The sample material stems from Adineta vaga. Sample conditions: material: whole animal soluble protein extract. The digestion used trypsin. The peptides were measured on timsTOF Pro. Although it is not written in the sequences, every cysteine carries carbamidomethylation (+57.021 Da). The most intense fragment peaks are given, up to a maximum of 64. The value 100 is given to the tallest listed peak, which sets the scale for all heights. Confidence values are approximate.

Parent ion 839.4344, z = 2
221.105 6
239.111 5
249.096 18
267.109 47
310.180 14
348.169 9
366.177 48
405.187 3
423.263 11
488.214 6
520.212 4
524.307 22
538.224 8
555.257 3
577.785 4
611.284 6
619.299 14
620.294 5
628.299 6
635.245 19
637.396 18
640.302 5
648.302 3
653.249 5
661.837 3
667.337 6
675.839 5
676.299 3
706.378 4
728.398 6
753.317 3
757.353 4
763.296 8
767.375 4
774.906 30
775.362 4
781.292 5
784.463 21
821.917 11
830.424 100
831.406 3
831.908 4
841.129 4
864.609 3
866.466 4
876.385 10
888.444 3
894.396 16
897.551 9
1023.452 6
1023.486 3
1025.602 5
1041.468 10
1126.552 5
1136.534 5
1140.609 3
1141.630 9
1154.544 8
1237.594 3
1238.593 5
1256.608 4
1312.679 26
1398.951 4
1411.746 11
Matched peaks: 310.18 (y2); 423.26 (y3); 524.31 (y4); 637.40 (y5); 784.46 (y6); 897.55 (y7); 1025.60 (y8); 1140.61 (y9); 1312.68 (y11); 1411.75 (y12); 706.38 (y12^2); 774.91 (y13^2); 267.11 (b2); 366.18 (b3); 538.22 (b5); 653.25 (b6); 894.40 (b8); 1041.47 (b9); 1154.54 (b10); 577.79 (b10^2); 628.30 (b11^2); 249.10 (b2-H2O); 348.17 (b3-H2O); 405.19 (b4-H2O); 520.21 (b5-H2O); 635.25 (b6-H2O); 763.30 (b7-H2O); 876.39 (b8-H2O); 1023.45 (b9-H2O); 1136.53 (b10-H2O); 1237.59 (b11-H2O); 1238.59 (b11-NH3); 619.30 (b11-H2O^2); 675.84 (b12-H2O^2); 239.11 (a2); 1126.55 (a10); 830.42 (parent-H2O^2)
Possible peptides:
1. EHVGDDQLFLTLYK: 99%
Modified residues: none; Molecular formula: C77H116N18O24; Error: +7.9 ppm; Matched intensity: 81%; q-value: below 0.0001; Measured neutral mass: 1676.854 Da; Residues whose order the peaks leave open: G4-D5, Y13-K14